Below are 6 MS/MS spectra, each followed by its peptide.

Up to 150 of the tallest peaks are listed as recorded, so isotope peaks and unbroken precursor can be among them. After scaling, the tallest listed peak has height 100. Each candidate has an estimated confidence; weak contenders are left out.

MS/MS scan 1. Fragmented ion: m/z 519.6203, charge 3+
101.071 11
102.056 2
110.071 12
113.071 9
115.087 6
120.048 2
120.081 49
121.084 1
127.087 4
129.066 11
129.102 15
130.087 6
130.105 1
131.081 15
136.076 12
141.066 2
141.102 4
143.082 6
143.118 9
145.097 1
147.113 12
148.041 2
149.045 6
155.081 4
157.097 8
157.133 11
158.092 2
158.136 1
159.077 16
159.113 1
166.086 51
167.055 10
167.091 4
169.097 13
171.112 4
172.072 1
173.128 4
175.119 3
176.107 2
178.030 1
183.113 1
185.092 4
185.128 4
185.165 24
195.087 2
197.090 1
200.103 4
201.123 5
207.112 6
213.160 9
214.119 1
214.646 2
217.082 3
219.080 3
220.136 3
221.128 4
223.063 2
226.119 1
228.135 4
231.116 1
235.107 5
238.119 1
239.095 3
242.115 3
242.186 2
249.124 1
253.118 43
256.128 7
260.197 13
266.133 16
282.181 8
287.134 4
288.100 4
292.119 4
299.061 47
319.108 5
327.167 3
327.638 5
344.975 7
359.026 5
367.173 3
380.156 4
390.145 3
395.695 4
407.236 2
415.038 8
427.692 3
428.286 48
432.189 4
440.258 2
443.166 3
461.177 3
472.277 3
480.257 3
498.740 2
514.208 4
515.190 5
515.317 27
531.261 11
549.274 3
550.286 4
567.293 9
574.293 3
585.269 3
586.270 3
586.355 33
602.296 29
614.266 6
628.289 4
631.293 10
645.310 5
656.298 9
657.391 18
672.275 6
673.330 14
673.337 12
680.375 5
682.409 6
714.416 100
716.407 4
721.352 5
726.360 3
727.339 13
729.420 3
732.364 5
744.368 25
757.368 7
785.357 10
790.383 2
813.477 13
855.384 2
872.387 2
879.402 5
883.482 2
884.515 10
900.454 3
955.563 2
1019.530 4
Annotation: y1 +K at 147.113; y2 +L at 260.197; y4 +PA at 428.286; y4++ at 214.646; y5 +S at 515.317; y6 +A at 586.355; y7 +A at 657.391; y8 +G at 714.416; y9 +V at 813.477; y10 +A at 884.515; y11 +A at 955.563; b2 +VI at 213.160; b5 +GNM[Oxidation] at 531.261; b6 +A at 602.296; b7 +A at 673.337; b8 +A at 744.368; b10 +VG at 900.454; y1-H2O at 129.102; y1-NH3 at 130.087; b6-NH3 at 585.269; b7-NH3 at 656.298; b8-CH4SO at 680.375; b8-H2O at 726.360; b8-NH3 at 727.339; a2 at 185.165; a3 at 242.186; internal GAA at 200.103; internal AAA at 214.119; internal AVG at 228.135; internal ASP-H2O at 238.119; internal ASP at 256.128; internal PAL at 282.181; internal GAAS at 287.134; internal GNM[Oxidation] at 319.108; internal AASP at 327.167; internal GNM[Oxidation]A at 390.145; internal IGNM[Oxidation] at 432.189; y1-H2O iso1 at 130.105
Call: VIGNM[Oxidation]AAAVGAASPALK, 99%

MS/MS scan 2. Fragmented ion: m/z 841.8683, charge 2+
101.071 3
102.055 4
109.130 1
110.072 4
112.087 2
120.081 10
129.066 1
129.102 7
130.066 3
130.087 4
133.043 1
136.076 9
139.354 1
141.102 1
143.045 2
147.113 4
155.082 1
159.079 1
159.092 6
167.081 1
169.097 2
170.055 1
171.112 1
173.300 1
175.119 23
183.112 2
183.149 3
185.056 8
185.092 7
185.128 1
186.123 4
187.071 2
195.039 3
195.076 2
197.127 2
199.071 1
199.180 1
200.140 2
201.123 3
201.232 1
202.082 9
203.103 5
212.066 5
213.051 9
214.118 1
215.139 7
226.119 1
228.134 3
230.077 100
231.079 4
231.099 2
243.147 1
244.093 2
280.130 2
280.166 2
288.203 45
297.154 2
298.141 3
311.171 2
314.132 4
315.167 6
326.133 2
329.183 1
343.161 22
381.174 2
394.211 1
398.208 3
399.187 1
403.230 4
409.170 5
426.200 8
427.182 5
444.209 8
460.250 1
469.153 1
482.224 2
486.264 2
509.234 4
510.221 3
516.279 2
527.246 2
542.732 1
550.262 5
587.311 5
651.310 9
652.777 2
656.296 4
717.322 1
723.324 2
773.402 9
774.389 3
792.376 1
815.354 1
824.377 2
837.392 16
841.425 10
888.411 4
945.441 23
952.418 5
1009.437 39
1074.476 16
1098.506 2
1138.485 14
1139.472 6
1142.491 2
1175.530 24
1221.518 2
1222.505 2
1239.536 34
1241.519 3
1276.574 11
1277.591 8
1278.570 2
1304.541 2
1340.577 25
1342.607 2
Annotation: y1 +R at 175.119; y2 +I at 288.203; y3 +D at 403.230; y4 +M[Oxidation] at 550.262; y5 +T at 651.310; y6 +W at 837.392; y7 +D at 952.418; y8 +G at 1009.437; y9 +E at 1138.485; y10 +T at 1239.536; y11 +T at 1340.577; b2 +DN at 230.077; b3 +L at 343.161; b4 +T at 444.209; y4-CH4SO at 486.264; y5-CH4SO at 587.311; y8-CH4SO at 945.441; y10-CH4SO at 1175.530; y10-H2O at 1221.518; y10-NH3 at 1222.505; y11-CH4SO at 1276.574; b2-H2O at 212.066; b2-NH3 at 213.051; b3-NH3 at 326.133; b4-H2O at 426.200; b4-NH3 at 427.182; b5-H2O at 527.246; a2 at 202.082; a3 at 315.167; internal TT-H2O at 185.092; internal EG at 187.071; internal LT-H2O at 197.127; internal NL-CO at 200.140; internal TT at 203.103; internal LT at 215.139; internal NL at 228.134; internal TE at 231.099; internal NLT-H2O at 311.171; internal NLT at 329.183; imm E at 102.055; imm R-NH3 at 112.087; imm W at 159.092; b2 iso1 at 231.079
Call: DNLTTEGDWTM[Oxidation]DIR, 99%

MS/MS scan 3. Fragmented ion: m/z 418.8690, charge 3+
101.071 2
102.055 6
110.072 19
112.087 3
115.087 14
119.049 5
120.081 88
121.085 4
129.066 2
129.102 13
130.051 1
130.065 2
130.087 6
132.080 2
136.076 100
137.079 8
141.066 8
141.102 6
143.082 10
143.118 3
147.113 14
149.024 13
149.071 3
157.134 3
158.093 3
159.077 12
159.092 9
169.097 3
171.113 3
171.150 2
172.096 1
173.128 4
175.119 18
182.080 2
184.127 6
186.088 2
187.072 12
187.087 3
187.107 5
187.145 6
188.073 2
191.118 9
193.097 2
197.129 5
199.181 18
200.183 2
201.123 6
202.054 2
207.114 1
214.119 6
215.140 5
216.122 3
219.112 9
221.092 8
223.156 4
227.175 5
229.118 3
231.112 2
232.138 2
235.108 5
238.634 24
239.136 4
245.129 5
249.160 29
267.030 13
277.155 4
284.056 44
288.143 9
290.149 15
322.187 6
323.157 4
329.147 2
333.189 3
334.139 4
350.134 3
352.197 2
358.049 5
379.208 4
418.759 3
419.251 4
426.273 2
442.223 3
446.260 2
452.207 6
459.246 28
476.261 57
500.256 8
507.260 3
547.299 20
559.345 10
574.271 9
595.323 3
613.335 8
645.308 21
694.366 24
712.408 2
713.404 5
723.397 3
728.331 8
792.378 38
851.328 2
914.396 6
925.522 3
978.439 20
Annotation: y1 +R at 175.119; y2 +F at 322.187; y3 +H at 459.246; y4 +D at 574.271; y5 +A at 645.308; y5++ at 323.157; y6 +F at 792.378; y8 +GE at 978.439; b2 +LY at 277.155; y1-NH3 at 158.093; y3-NH3 at 442.223; y7-H2O++ at 452.207; a2 at 249.160; internal GE-CO at 159.077; internal GE at 187.072; internal FA-CO at 191.118; internal YG-CO at 193.097; internal FA at 219.112; internal YG at 221.092; internal GEF at 334.139; internal YGE at 350.134; imm E at 102.055; imm H at 110.072; imm R-NH3 at 112.087; imm F at 120.081; imm Y at 136.076; imm F iso1 at 121.085; imm Y iso1 at 137.079
Call: LYGEFADHFR, 99%

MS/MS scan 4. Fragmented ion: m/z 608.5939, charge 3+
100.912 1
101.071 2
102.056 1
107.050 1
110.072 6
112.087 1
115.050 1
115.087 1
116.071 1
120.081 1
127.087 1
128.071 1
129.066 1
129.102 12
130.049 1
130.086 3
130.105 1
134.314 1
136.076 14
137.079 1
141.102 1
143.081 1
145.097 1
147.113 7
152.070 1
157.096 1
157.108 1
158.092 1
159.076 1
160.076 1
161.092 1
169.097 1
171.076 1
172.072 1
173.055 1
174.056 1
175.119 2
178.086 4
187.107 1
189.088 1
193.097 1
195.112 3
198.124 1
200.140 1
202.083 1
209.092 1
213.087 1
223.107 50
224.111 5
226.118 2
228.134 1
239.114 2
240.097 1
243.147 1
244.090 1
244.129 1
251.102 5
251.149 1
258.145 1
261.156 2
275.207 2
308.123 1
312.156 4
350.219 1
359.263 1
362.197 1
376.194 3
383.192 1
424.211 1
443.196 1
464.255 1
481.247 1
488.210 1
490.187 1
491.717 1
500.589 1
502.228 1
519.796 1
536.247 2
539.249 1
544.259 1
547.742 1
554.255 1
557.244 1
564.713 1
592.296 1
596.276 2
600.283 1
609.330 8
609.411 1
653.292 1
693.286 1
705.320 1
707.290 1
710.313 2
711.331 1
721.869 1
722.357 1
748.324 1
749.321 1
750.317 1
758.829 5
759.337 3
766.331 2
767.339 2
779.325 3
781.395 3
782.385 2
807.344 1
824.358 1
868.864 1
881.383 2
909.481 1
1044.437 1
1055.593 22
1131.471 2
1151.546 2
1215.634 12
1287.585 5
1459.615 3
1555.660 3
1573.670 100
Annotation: y1 +R at 175.119; y3 +SN at 376.194; y4 +Y at 539.249; y5 +G at 596.276; y6 +G at 653.292; y7 +G at 710.313; y8 +G at 767.339; y9 +G at 824.358; y10 +G at 881.383; y11 +Y at 1044.437; y12 +S at 1131.471; y13 +R at 1287.585; y15 +GD at 1459.615; y16++ +G at 758.829; y17 +G at 1573.670; y18++ +Y at 868.864; b2 +SY at 251.102; b3 +G at 308.123; b7 at 693.286; y1-H2O at 157.108; y1-NH3 at 158.092; y8-H2O at 749.321; y8-NH3 at 750.317; y9-NH3 at 807.344; y12-H2O++ at 557.244; y17-H2O at 1555.660; a2 at 223.107; internal GG at 115.050; internal GGG at 172.072; internal GD at 173.055; internal SN at 202.083; imm R-NH3 at 112.087; imm Y at 136.076; imm Y iso1 at 137.079; a2 iso1 at 224.111; y16++ iso1 at 759.337
Call: SYGGGDRSYGGGGGGYSNR, 99%

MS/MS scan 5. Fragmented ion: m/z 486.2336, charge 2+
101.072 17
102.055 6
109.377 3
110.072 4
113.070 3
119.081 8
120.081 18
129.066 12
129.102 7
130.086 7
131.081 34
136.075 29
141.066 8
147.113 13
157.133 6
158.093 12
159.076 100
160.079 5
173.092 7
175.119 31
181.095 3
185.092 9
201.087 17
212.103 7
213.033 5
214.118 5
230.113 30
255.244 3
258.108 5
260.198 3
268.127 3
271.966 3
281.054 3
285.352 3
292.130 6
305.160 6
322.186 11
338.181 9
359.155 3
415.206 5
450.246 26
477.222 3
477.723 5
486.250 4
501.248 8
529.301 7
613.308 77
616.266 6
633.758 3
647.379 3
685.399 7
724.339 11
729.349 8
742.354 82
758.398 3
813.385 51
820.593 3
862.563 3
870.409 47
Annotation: y1 +R at 175.119; y2 +F at 322.186; y3 +Q at 450.246; y4 +Y at 613.308; y5 +E at 742.354; y6 +A at 813.385; y7 +G at 870.409; b2 +TG at 159.076; b3 +A at 230.113; b4 +E at 359.155; y1-NH3 at 158.093; y2-NH3 at 305.160; y5-H2O at 724.339; b2-H2O at 141.066; b3-H2O at 212.103; a2 at 131.081; precursor-H2O++ at 477.222; precursor-NH3++ at 477.723; internal GA at 129.066; internal AE-CO at 173.092; internal AE at 201.087; internal GAE at 258.108; internal YQ at 292.130; imm Q at 101.072; imm E at 102.055; imm F at 120.081; imm Y at 136.075; b2 iso1 at 160.079
Call: TGAEYQFR, 99%

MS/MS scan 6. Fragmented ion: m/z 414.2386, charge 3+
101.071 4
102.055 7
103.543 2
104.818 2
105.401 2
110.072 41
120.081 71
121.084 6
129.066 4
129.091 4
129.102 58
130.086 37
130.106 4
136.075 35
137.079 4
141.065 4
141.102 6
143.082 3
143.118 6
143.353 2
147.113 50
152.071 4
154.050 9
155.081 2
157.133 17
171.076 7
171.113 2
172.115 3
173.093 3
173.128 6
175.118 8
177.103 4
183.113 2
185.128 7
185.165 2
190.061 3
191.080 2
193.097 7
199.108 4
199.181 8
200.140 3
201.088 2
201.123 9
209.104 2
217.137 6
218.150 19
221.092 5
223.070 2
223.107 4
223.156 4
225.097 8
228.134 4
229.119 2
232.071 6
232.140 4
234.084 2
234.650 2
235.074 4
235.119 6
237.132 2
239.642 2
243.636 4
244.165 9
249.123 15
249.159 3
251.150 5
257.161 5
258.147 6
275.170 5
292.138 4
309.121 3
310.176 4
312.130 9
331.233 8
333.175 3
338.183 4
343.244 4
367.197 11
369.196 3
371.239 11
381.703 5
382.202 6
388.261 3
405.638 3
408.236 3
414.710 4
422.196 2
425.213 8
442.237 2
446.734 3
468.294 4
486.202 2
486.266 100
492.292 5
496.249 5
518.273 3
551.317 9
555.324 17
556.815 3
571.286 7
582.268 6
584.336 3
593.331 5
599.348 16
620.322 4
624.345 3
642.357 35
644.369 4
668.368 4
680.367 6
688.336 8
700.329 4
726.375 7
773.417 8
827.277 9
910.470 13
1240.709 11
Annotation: y1 +K at 147.113; y2 +A at 218.150; y3 +L at 331.233; y4 +H at 468.294; y4++ at 234.650; y5 +S at 555.324; y6 +S at 642.357; b3 +RTL at 371.239; b4 +D at 486.266; b4++ at 243.636; b5 +L at 599.348; b7 +SS at 773.417; b8 +H at 910.470; y1-H2O at 129.102; y1-NH3 at 130.086; y2-H2O at 200.140; y2-NH3 at 201.123; y6-H2O at 624.345; b6-H2O at 668.368; b8-H2O++ at 446.734; a3 at 343.244; precursor-H2O+++ at 408.236; internal LA-CO at 157.133; internal LA at 185.128; internal HL-CO at 223.156; internal SH at 225.097; internal LD at 229.119; internal HL at 251.150; internal SSH at 312.130; internal SHL at 338.183; internal LSSH at 425.213; imm H at 110.072; y1-H2O iso1 at 130.106
Call: RTLDLSSHLAK, 99%

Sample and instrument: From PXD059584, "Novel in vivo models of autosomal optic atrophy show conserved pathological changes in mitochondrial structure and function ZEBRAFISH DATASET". The sample was obtained from Danio rerio. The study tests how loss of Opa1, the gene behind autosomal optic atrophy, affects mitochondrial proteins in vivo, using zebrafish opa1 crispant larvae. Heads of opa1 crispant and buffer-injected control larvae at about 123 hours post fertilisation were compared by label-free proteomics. Protease for the digest: trypsin. Which instrument? Q Exactive. Fragment m/z values are singly charged equivalents where a charge could be assigned, and as recorded otherwise.